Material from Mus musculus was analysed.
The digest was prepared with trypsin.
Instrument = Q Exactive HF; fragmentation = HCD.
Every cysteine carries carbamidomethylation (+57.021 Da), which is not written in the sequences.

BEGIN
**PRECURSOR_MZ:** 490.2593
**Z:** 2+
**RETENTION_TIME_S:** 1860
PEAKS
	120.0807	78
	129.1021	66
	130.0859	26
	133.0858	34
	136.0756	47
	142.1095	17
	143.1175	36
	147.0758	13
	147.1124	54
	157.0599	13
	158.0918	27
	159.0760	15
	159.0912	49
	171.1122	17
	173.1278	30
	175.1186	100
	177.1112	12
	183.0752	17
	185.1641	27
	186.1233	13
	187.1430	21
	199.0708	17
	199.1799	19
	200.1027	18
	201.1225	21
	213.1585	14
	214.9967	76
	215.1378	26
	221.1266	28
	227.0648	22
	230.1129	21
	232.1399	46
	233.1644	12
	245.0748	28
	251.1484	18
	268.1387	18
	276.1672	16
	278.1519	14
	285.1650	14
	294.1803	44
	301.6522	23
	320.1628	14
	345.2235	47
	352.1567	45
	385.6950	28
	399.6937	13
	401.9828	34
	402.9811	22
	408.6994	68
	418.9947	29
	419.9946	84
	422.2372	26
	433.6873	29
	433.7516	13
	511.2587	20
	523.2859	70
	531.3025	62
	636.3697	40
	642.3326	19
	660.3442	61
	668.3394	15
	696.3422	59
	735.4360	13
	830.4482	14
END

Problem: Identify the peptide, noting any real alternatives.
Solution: EDVITGAFK 0.99

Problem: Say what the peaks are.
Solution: 120.0807: imm. F | 129.1021: y1-18 | 130.0859: y1-17 | 147.1124: y1 | 227.0648: b2-18 | 245.0748: b2 | 276.1672: y2-18 | 294.1803: y2 | 422.2372: y4 | 523.2859: y5 | 636.3697: y6 | 735.4360: y7